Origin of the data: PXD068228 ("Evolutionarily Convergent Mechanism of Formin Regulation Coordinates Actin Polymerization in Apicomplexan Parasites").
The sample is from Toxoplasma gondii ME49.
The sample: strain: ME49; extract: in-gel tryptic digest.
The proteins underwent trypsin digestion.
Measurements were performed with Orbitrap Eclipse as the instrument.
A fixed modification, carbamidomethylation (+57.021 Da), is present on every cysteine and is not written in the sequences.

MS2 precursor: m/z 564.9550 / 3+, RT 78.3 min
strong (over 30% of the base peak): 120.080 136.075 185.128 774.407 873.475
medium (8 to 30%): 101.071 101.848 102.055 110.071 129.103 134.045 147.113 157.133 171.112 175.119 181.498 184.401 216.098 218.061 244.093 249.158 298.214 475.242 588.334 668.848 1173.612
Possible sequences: {"NELYSNVVWLYHR": "99%"}
Elemental formula: C79H113N21O21
Intensity explained: 57%
Cleavages seen: 8 of 12
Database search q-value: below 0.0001
Observed mass: 1691.843 Da
Residues the ladder does not order: N1-E2, S5-V7, Y11-H12
Annotation:
ion	m/z
y5	774.41
y6	873.48
imm. Y	136.08
b2	244.09
y1	175.12
imm. H	110.07
y3	475.24
y10^2	668.85
y9	1173.61
a2	216.10
y4	588.33
imm. E	102.06